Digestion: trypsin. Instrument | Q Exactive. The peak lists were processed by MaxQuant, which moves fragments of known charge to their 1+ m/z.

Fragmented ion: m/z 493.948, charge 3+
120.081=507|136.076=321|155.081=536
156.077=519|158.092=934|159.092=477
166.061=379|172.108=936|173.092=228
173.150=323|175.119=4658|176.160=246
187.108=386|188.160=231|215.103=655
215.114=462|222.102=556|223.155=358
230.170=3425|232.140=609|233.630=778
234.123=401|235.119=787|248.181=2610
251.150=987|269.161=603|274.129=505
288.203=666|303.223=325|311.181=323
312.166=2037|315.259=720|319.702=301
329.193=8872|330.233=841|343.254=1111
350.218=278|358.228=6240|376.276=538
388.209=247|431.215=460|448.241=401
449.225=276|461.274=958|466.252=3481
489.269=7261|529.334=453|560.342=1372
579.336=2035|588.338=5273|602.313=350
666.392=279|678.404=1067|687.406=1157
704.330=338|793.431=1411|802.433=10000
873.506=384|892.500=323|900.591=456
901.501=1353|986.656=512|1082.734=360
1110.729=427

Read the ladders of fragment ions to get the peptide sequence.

A precursor at m/z 493.948 with charge 3+ means a neutral mass of 1478.822 Da.

y fragments, read from the C-terminus, starting with one water and one proton (19.018):
y1 175.119: +156.101 = R
y2 232.140: +57.021 = G
y3 329.193: +97.053 = P
y4 466.252: +137.059 = H
y5 579.336: +113.084 = L/I
y6 678.404: +99.068 = V
y7 793.431: +115.027 = D
y8 892.500: +99.069 = V
Step from the final y ion to the whole peptide (MH+): 587.33 = a gap of unknown composition

Start at 1.007 (a proton) and follow the b series from the N-terminus:
b1 358.228: +357.221 = Q with the terminal +229.16
b2 489.269: +131.041 = M
b3 588.338: +99.069 = V
b4 687.406: +99.068 = V
b5 802.433: +115.027 = D
b6 901.501: +99.068 = V

Assigned peptide [TMT6plex]-QMVVDVLHPGR, theoretical mass 1478.823 Da. Note that the steps do not separate L from I.

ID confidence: high
Peak identities:
155.081 internal PG
158.092 y1-NH3
175.119 y1
187.108 internal VD-CO
215.103 internal VD
215.114 y2-NH3
223.155 internal LH-CO
230.170 tag ion
232.140 y2
233.630 y4 2+
235.119 internal HP
251.150 internal LH
311.181 y3-H2O
312.166 y3-NH3
329.193 y3
330.233 a1
350.218 internal VLH
358.228 b1
448.241 y4-H2O
449.225 y4-NH3
461.274 a2
466.252 y4
489.269 b2
560.342 a3
579.336 y5
588.338 b3
678.404 y6
687.406 b4
793.431 y7
802.433 b5
873.506 a6
892.500 y8
901.501 b6